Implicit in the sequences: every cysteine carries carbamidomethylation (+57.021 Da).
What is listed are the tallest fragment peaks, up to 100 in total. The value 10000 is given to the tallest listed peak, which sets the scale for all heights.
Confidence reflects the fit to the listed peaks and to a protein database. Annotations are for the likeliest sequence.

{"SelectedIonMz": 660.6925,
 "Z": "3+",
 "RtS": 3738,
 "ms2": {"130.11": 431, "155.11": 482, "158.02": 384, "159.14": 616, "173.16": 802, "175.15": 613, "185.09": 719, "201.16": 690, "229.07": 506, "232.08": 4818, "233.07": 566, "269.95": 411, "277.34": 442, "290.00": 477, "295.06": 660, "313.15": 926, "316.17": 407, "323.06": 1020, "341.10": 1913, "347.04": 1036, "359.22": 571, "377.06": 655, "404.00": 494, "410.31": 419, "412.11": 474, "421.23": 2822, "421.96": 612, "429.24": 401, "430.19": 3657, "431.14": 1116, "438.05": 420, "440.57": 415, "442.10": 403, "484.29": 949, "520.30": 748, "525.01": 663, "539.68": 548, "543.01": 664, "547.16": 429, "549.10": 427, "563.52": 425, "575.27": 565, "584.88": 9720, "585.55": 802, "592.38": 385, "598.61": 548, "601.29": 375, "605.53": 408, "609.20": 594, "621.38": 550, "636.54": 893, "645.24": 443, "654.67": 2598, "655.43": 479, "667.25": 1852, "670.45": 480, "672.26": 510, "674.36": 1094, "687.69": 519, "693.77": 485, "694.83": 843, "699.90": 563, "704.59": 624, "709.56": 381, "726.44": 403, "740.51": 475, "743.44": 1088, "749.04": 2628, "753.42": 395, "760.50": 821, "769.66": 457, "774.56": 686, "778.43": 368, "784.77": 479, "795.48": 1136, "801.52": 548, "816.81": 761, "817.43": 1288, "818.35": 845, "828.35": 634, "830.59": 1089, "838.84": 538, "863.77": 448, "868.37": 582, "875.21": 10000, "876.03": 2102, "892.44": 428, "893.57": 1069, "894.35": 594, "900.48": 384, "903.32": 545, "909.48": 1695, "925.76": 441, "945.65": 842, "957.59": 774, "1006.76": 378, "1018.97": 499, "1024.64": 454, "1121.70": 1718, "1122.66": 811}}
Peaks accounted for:
y(1) 175.15
a(2) 201.16
b(2) 229.07
y(2) 232.08
y(3) 347.04
y(7)^2 430.19
b(4) 484.29
y(15)^3 584.88
y(11)^2 636.54
p-H2O^3 654.67
y(13)^2 749.04
b(14)^2 817.43
b(15)^2 875.21
b(8) 893.57
b(10) 1121.70
b(10) iso1 1122.66
Proposed sequence: VEVRPQALLDQLRDDGR (prob. 99%)
PTMs: none
Calculated mass: 1979.0548 Da
Error: +0.4 ppm
Share of listed intensity explained: 43%
Backbone bonds with an ion: 8 of 16
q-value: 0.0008

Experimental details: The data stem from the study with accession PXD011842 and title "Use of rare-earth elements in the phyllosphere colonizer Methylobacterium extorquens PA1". This one is from Methylorubrum extorquens PA1. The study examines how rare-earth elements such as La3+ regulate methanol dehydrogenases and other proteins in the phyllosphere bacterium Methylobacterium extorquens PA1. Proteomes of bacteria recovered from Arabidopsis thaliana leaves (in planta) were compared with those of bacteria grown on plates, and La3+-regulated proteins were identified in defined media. Conditions of this sample: strain: PA1; material: bacterial cells. The peptides result from digestion with trypsin. How were the spectra acquired? On Orbitrap Fusion, using HCD. Expect fragment mass errors of up to 0.5 m/z.